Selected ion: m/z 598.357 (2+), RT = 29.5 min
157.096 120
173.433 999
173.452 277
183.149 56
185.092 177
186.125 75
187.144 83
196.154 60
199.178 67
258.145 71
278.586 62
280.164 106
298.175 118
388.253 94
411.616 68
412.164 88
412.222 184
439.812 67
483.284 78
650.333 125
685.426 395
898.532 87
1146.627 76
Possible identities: {"SPLNVPSIIQK": 0.99}
Modifications: none
Bonds covered: 5 of 10
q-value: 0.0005
Protein's organism: Clostridioides difficile
Neutral mass: 1194.699 Da
Assignments:
157.096 120 a2
173.433 999 none
173.452 277 none
183.149 56 none
185.092 177 b2
186.125 75 none
187.144 83 none
196.154 60 none
199.178 67 none
258.145 71 y2-NH3
278.586 62 none
280.164 106 b3-H2O
298.175 118 b3
388.253 94 y3
411.616 68 none
412.164 88 none
412.222 184 b4
439.812 67 none
483.284 78 none
650.333 125 none
685.426 395 y6
898.532 87 y8
1146.627 76 none

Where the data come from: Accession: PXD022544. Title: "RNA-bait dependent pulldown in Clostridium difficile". The sample was taken from Clostridioides difficile 630. The sample: strain: 630; material: cell lysate; extract: RNA-bait pull-down eluate (streptavidin beads). Proteolytic enzyme: trypsin. Note that the data were acquired on Orbitrap Fusion with HCD fragmentation.